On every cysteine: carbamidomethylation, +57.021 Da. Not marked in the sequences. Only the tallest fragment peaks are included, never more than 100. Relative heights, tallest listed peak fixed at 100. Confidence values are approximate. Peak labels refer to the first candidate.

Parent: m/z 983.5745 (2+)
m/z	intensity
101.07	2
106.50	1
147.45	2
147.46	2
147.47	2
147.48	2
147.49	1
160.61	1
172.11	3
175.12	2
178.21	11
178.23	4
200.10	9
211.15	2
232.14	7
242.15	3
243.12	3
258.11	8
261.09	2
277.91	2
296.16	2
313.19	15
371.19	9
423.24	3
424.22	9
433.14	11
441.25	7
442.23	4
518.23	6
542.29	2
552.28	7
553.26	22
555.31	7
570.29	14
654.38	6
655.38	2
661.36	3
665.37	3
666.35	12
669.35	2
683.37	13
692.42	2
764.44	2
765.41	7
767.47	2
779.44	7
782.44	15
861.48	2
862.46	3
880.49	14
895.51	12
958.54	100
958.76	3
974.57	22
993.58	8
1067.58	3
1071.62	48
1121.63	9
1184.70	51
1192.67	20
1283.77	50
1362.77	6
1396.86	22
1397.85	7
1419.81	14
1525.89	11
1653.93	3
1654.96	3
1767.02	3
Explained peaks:
- a1, 101.07
- a2, 172.11
- b2, 200.10
- int LP, 211.15
- int LQ, 242.15
- int QE, 258.11
- b3-NH3, 296.16
- b3, 313.19
- int LQE, 371.19
- b4-H2O, 423.24
- b4-NH3, 424.22
- b4, 441.25
- int ALQE, 442.23
- a5, 542.29
- b5-H2O, 552.28
- b5-NH3, 553.26
- b5, 570.29
- a6, 655.38
- y5, 661.36
- b6-H2O, 665.37
- b6-NH3, 666.35
- b6, 683.37
- b7-H2O, 764.44
- b7-NH3, 765.41
- b7, 782.44
- y7, 861.48
- b8, 895.51
- y8, 958.54
- precursor-H2O++, 974.57
- y9, 1071.62
- y10, 1184.70
- y11, 1283.77
- y12, 1396.86
- y12 isotope, 1397.85
- y13, 1525.89
- y14, 1653.93
- y14 isotope, 1654.96
- y15, 1767.02
Best match: QALQEIVILPSLRPELF - 0.99
Mods: none | Formula: C92H152N22O25 | Explained intensity: 76% | Cleavage: one end was not made by the enzyme

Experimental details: Sample conditions: run type: standard; material: synthetic tryptic peptide pool. Fragmentation: HCD; instrument: Orbitrap Fusion ETD. The sample consists of synthetic peptides.